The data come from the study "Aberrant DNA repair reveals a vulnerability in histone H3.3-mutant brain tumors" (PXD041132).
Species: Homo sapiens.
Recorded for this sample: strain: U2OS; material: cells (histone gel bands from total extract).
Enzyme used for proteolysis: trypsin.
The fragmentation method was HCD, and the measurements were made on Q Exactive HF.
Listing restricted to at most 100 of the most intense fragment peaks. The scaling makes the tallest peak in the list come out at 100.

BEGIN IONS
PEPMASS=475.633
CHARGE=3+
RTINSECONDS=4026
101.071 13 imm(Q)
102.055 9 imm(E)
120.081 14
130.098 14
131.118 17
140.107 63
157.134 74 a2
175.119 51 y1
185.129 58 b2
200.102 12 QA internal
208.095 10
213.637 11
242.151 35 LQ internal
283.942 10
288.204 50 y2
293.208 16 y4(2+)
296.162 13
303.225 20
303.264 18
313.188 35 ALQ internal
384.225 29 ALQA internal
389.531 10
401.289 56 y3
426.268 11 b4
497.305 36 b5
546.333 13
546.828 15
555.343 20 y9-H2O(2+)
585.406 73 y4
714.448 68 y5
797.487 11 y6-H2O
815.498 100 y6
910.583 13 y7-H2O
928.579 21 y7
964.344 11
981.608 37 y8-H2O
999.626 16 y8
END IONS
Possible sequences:
#1 LALQALTEK[Propionyl]LLR (prob. 90%)
Chemical formula: C65H117N17O18
Theoretical neutral mass: 1423.8763 Da
Matched intensity: 78%
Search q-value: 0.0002
Protein match: Cytoskeleton-associated protein 4 (CKAP4, Q07065)
Position in protein: 347-358
Protein's organism: Homo sapiens
Measured neutral mass: 1423.877 Da
Residues whose order the peaks leave open: L1-A2, L3-Q4